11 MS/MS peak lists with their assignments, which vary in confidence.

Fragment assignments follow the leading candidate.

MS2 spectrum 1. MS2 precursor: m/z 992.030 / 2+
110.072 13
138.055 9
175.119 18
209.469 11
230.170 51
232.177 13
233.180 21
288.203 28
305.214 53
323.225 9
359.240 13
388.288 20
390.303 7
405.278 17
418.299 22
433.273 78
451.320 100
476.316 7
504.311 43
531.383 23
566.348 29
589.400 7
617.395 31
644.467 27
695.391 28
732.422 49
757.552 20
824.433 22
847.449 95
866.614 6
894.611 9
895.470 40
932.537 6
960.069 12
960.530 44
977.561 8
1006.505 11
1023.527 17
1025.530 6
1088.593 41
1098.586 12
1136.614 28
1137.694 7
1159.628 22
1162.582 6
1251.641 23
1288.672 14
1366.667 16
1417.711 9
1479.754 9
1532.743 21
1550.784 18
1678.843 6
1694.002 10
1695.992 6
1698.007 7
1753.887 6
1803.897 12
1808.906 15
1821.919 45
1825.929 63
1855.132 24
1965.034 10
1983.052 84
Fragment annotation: 451.320 (y1 +K[TMTpro]), 566.348 (y2 +D), 695.391 (y3 +E), 824.433 (y4 +E), 895.470 (y5 +A), 1023.527 (y6 +Q), 1136.614 (y7 +L), 1251.641 (y8 +D), 1366.667 (y9 +D), 1479.754 (y10 +L), 1550.784 (y11 +A), 433.273 (b1 +[TMTpro]-Q), 504.311 (b2 +A), 617.395 (b3 +L), 732.422 (b4 +D), 847.449 (b5 +D), 960.530 (b6 +L), 1088.593 (b7 +Q), 1159.628 (b8 +A), 1288.672 (b9 +E), 1417.711 (b10 +E), 1532.743 (b11 +D), 1006.505 (y6-NH3), 405.278 (a1), 476.316 (a2), 589.400 (a3), 932.537 (a6), 1983.052 (precursor), 305.214 (tag ion)
Plausible peptides:
* [TMTpro]-QALDDLQAEEDK[TMTpro]	very high
PTMs: a TMTpro tag on the N-terminus and a TMTpro tag on K12
Cleavages seen: 11 of 11
Specificity: one end was not made by the enzyme

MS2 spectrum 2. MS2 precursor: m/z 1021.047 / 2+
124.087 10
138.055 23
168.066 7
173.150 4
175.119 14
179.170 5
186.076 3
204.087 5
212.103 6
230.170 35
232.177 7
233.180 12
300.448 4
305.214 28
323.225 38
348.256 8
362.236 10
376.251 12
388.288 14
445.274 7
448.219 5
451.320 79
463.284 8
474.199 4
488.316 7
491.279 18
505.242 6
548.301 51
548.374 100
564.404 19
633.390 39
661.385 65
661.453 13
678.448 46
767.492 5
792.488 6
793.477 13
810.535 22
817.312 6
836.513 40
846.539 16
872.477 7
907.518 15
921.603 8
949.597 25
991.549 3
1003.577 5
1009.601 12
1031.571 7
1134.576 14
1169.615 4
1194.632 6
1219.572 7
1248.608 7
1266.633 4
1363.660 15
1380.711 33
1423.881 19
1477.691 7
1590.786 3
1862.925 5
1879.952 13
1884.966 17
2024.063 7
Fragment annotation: 451.320 (y1 +K[TMTpro]), 564.404 (y2 +I), 678.448 (y3 +N), 793.477 (y4 +N[Deamidated]), 907.518 (y5 +N), 1169.615 (y7 +FD), 1380.711 (y9 +PN), 362.236 (b1 +[TMTpro]-G), 491.279 (b2 +E), 548.301 (b3 +G), 661.385 (b4 +L), 872.477 (b6 +PN), 1134.576 (b8 +FD), 1248.608 (b9 +N), 1477.691 (b11 +N[Deamidated]N), 1590.786 (b12 +I), 1266.633 (y8-NH3), 463.284 (a2), 633.390 (a4), 474.199 (internal PNFD), 305.214 (tag ion)
Plausible peptides:
* [TMTpro]-GEGLPNFDNN[Deamidated]NIK[TMTpro]	very high
PTMs: a TMTpro tag on the N-terminus, deamidation on N10 and a TMTpro tag on K13
Cleavages seen: 10 of 12
From protein: DnaJ homolog subfamily B member 11 (DNAJB11, Q9UBS4)
Protein positions: 303-315

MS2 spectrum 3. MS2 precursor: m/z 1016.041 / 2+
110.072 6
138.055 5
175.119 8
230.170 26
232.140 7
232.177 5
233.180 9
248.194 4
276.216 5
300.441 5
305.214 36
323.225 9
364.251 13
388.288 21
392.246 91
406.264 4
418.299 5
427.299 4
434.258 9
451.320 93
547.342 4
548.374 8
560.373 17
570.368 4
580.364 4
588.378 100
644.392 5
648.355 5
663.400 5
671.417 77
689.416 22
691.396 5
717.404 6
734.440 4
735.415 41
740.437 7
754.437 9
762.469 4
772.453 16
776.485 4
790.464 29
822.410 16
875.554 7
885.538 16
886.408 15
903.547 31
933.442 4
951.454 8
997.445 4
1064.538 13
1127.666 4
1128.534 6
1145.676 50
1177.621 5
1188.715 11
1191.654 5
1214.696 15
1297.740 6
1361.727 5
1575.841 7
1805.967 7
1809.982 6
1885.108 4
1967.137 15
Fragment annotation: 451.320 (y1 +K[+304.2071]), 735.415 (y3 +M[+15.9949]H), 886.408 (y4 +C[+47.9847]), 1128.534 (y6 +LE), 392.246 (b1 +[+304.2071]-S), 689.416 (b4 +PVT), 790.464 (b5 +T), 903.547 (b6 +L), 1145.676 (b8 +LE), 570.368 (y2-H2O), 671.417 (y3-CH4SO), 717.404 (y3-H2O), 822.410 (y4-CH4SO), 951.454 (y5-CH4SO), 997.445 (y5-H2O), 1064.538 (y6-CH4SO), 1177.621 (y7-CH4SO), 1575.841 (y11-CH4SO), 772.453 (b5-H2O), 885.538 (b6-H2O), 1127.666 (b8-H2O), 364.251 (a1), 560.373 (a3), 762.469 (a5), 875.554 (a6), 110.072 (imm. H), 305.214 (tag ion)
Plausible peptides:
* [+304.2071]-SPVTTLLEC[+47.9847]M[+15.9949]HK[+304.2071]	low

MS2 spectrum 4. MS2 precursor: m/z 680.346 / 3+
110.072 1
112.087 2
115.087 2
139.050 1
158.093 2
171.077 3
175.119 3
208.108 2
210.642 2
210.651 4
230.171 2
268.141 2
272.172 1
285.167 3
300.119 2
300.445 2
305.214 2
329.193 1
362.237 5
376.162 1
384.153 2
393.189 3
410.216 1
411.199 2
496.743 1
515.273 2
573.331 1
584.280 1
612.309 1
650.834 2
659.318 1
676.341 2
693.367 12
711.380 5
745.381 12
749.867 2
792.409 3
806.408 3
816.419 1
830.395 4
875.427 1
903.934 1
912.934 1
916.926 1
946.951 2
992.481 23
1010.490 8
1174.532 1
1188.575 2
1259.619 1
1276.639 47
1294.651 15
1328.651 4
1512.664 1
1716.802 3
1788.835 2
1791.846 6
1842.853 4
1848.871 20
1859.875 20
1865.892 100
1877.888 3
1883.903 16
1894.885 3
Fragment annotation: 175.119 (y1 +R), 272.172 (y2 +P), 329.193 (y3 +G), 362.237 (b1 +[TMTpro]-G), 573.331 (b3 +PN), 745.381 (b5 +GD), 816.419 (b6 +A), 515.273 (b8++ +GR), 158.093 (y1-NH3), 285.167 (internal AGR), 384.153 (internal PNGD), 112.087 (imm. R-NH3), 305.214 (tag ion)
Plausible peptides:
* [TMTpro]-GPNGDAGRPGEPGLMGPR	moderate

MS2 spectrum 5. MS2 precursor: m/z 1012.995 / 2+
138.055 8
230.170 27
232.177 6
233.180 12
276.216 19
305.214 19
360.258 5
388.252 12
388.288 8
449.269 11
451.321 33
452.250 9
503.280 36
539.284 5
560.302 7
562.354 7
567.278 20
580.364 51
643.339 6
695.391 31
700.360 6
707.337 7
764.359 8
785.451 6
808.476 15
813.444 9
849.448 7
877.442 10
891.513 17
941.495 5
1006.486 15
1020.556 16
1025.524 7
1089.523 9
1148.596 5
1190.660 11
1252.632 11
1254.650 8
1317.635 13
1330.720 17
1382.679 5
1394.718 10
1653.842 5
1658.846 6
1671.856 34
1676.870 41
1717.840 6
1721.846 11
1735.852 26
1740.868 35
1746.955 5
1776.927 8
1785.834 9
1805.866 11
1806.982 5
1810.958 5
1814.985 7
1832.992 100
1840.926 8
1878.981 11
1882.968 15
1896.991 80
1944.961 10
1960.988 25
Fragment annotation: 451.321 (y1 +K[TMTpro]), 580.364 (y2 +E), 695.391 (y3 +D), 808.476 (y4 +I), 1254.650 (y8), 562.354 (y2-H2O), 891.513 (y5-CH4SO), 1020.556 (y6-CH4SO), 1190.660 (y8-CH4SO), 305.214 (tag ion)
Plausible peptides:
* [TMTpro]-M[Dioxidation]DGMGIEM[Oxidation]IDEK[TMTpro]	very low
* [TMTpro]-MDGM[Dioxidation]GIEM[Oxidation]IDEK[TMTpro]	very low
* [TMTpro]-M[Dioxidation]DGM[Oxidation]GIEMIDEK[TMTpro]	very low
The site of the modification is ambiguous.

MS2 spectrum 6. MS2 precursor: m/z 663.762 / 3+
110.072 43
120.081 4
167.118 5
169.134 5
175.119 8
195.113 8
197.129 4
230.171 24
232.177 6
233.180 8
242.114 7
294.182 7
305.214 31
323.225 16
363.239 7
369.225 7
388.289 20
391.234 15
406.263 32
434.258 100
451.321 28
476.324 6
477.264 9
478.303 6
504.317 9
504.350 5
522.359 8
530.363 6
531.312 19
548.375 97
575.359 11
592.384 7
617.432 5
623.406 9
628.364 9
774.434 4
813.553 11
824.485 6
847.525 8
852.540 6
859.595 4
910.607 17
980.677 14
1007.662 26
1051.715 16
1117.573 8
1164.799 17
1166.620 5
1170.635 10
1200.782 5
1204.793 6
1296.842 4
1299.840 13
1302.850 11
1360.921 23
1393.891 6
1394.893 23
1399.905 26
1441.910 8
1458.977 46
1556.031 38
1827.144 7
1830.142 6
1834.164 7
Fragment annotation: 451.321 (y1 +K[TMTpro]), 548.375 (y2 +P), 980.677 (y3 +K[TMTpro]), 1051.715 (y4 +A), 1164.799 (y5 +L), 1360.921 (y7 +PV), 434.258 (b1 +[TMTpro]-E), 531.312 (b2 +P), 628.364 (b3 +P), 824.485 (b5 +PV), 530.363 (y2-H2O), 406.263 (a1), 294.182 (internal PPV), 391.234 (internal PPPV), 478.303 (internal PPVLA), 504.317 (internal PPPVL), 575.359 (internal PPPVLA), 617.432 (internal LAK[TMTpro]), 813.553 (internal PVLAK[TMTpro]), 910.607 (internal PPVLAK[TMTpro]), 305.214 (tag ion)
Plausible peptides:
* [TMTpro]-EPPPVLAK[TMTpro]PK[TMTpro] via the M+1 peak	very high
PTMs: a TMTpro tag on the N-terminus, a TMTpro tag on K8 and a TMTpro tag on K10
Cleavages seen: 8 of 9
From protein: Myopalladin (MYPN, Q86TC9)
Protein positions: 648-657

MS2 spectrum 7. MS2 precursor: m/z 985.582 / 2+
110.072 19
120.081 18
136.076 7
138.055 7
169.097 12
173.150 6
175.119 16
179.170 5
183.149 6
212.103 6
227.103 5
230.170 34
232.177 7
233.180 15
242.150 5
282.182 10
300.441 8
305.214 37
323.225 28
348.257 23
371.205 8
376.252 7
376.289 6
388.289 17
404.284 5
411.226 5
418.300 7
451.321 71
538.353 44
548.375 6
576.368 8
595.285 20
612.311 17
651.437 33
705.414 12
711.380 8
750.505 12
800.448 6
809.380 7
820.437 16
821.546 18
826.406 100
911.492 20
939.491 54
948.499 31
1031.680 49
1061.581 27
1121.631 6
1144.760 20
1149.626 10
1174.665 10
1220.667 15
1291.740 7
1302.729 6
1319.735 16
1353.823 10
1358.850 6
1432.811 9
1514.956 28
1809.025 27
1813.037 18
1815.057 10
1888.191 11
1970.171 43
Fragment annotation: 451.321 (y1 +K[+304.2071]), 538.353 (y2 +S), 651.437 (y3 +L), 750.505 (y4 +V), 821.546 (y5 +A), 1031.680 (y7 +PL), 1144.760 (y8 +L), 1358.850 (y10 +VD), 1514.956 (y11 +R), 612.311 (b2 +[+304.2071]-C[+47.9847]R), 711.380 (b3 +V), 826.406 (b4 +D), 939.491 (b5 +L), 1149.626 (b7 +PL), 1220.667 (b8 +A), 1319.735 (b9 +V), 1432.811 (b10 +L), 595.285 (b2-NH3), 809.380 (b4-NH3), 911.492 (a5), 1121.631 (a7), 1291.740 (a9), 1970.171 (precursor), 282.182 (internal PLA), 371.205 (internal RVD), 305.214 (tag ion)
Plausible peptides:
* [+304.2071]-C[+47.9847]RVDLPLAVLSK[+304.2071]	low

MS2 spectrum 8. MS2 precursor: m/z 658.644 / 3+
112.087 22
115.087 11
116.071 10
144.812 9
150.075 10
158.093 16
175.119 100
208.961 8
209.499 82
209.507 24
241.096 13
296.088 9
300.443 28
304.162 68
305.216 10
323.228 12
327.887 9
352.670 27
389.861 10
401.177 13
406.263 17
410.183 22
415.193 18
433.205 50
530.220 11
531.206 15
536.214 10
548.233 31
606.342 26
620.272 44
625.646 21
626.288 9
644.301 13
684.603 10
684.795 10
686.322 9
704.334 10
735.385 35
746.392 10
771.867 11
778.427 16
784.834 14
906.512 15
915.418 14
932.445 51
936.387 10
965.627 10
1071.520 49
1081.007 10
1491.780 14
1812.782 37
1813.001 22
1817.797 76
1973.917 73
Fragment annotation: 175.119 (y1 +R), 304.162 (y2 +E), 433.205 (y3 +E), 548.233 (y4 +D), 704.334 (y5 +R), 352.670 (y5++), 410.183 (y6++ +D), 932.445 (y7 +L), 620.272 (y9++ +C[+47.9847]R), 684.795 (y10++ +E), 784.834 (y12++ +AE), 406.263 (b1 +[+304.2071]-T), 606.342 (b3 +AE), 735.385 (b4 +E), 158.093 (y1-NH3), 415.193 (y3-H2O), 530.220 (y4-H2O), 531.206 (y4-NH3), 686.322 (y5-H2O), 401.177 (y6-H2O++), 915.418 (y7-NH3), 1071.520 (y8-NH3), 1973.917 (precursor), 536.214 (internal C[+47.9847]RLD), 112.087 (imm. R-NH3), 305.216 (tag ion)
Plausible peptides:
* [+304.2071]-TAEEC[+47.9847]RLDRDEER	low

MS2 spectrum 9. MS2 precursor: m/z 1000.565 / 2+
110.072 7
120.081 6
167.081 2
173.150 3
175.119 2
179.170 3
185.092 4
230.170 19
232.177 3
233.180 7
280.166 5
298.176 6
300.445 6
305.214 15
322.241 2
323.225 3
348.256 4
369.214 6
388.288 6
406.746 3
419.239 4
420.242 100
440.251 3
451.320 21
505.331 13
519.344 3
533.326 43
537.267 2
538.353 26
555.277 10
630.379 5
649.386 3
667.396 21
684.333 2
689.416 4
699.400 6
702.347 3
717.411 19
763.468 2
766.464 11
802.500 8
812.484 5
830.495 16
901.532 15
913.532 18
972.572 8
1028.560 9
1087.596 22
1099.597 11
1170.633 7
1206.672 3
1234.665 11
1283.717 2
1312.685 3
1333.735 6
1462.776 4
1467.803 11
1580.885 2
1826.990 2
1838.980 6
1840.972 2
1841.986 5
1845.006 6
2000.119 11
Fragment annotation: 451.320 (y1 +K[TMTpro]), 538.353 (y2 +S), 667.396 (y3 +E), 766.464 (y4 +V), 913.532 (y5 +F), 1028.560 (y6 +D), 1099.597 (y7 +A), 1170.633 (y8 +A), 1283.717 (y9 +L), 1467.803 (y11 +PS), 1580.885 (y12 +L), 420.242 (b1 +[TMTpro]-D), 533.326 (b2 +L), 630.379 (b3 +P), 717.411 (b4 +S), 830.495 (b5 +L), 901.532 (b6 +A), 972.572 (b7 +A), 1087.596 (b8 +D), 1234.665 (b9 +F), 1333.735 (b10 +V), 1462.776 (b11 +E), 649.386 (y3-H2O), 699.400 (b4-H2O), 812.484 (b5-H2O), 505.331 (a2), 689.416 (a4), 802.500 (a5), 1206.672 (a9), 2000.119 (precursor), 167.081 (internal PS-H2O), 185.092 (internal PS), 280.166 (internal LPS-H2O), 298.176 (internal LPS), 369.214 (internal PSLA), 440.251 (internal PSLAA), 555.277 (internal PSLAAD), 120.081 (imm. F), 305.214 (tag ion)
Plausible peptides:
* [TMTpro]-DLPSLAADFVESK[TMTpro]	very high
PTMs: a TMTpro tag on the N-terminus and a TMTpro tag on K13
Cleavages seen: 12 of 12
From protein: Albumin (ALB, P02768)
Protein positions: 325-337
Specificity: one end was not made by the enzyme

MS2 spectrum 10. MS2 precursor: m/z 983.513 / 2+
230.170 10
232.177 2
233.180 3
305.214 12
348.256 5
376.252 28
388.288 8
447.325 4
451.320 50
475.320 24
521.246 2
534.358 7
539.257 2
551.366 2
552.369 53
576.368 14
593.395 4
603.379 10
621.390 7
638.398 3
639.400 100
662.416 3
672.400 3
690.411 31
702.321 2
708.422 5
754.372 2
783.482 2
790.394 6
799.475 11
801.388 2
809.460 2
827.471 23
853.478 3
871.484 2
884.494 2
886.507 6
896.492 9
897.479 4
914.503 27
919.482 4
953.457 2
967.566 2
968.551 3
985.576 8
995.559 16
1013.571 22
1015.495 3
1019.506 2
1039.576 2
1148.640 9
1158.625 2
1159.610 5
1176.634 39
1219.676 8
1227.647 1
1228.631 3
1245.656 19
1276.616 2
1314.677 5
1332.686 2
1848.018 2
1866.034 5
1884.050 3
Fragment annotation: 451.320 (y1 +K[+304.2071]), 552.369 (y2 +T), 639.400 (y3 +S), 790.394 (y4 +C[+47.9847]), 953.457 (y5 +Y), 1276.616 (y8 +HSV), 376.252 (b1 +[+304.2071]-A), 475.320 (b2 +V), 576.368 (b3 +T), 690.411 (b4 +N), 827.471 (b5 +H), 914.503 (b6 +S), 1013.571 (b7 +V), 1176.634 (b8 +Y), 534.358 (y2-H2O), 621.390 (y3-H2O), 672.400 (b4-H2O), 809.460 (b5-H2O), 896.492 (b6-H2O), 897.479 (b6-NH3), 995.559 (b7-H2O), 1158.625 (b8-H2O), 1159.610 (b8-NH3), 348.256 (a1), 447.325 (a2), 662.416 (a4), 799.475 (a5), 886.507 (a6), 985.576 (a7), 1148.640 (a8), 305.214 (tag ion)
Plausible peptides:
* [+304.2071]-AVTNHSVYC[+47.9847]STK[+304.2071]	low

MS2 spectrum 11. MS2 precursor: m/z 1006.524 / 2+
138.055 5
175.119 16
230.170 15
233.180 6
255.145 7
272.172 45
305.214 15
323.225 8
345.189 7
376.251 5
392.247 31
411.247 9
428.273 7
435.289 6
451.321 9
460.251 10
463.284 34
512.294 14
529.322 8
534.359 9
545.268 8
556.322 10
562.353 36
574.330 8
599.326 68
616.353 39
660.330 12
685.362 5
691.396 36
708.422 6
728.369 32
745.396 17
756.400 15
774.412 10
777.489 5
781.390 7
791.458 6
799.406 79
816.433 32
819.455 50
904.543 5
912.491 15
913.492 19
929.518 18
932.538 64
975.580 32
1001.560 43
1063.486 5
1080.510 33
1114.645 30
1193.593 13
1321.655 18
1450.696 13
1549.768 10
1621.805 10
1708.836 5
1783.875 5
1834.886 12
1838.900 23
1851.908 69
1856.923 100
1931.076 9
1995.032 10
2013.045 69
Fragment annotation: 175.119 (y1 +R), 272.172 (y2 +P), 428.273 (y3 +R), 529.322 (y4 +T), 616.353 (y5 +S), 745.396 (y6 +E), 816.433 (y7 +A), 929.518 (y8 +L), 1080.510 (y9 +C[+47.9847]), 1193.593 (y10 +L), 1321.655 (y11 +Q), 1450.696 (y12 +E), 1549.768 (y13 +V), 392.247 (b1 +[+304.2071]-S), 463.284 (b2 +A), 562.353 (b3 +V), 691.396 (b4 +E), 819.455 (b5 +Q), 932.538 (b6 +L), 255.145 (y2-NH3), 411.247 (y3-NH3), 512.294 (y4-NH3), 599.326 (y5-NH3), 728.369 (y6-NH3), 799.406 (y7-NH3), 912.491 (y8-NH3), 1063.486 (y9-NH3), 435.289 (a2), 534.359 (a3), 791.458 (a5), 904.543 (a6), 345.189 (internal STR), 305.214 (tag ion)
Plausible peptides:
* [+304.2071]-SAVEQLC[+47.9847]LAESTRPR	low

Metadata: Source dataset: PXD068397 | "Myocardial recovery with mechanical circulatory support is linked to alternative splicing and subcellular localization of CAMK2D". Organism(s): Homo sapiens. Digestion protease: trypsin. Run on Q Exactive HF-X. Processing: isotope clusters collapsed and converted to charge 1; other peaks left as measured.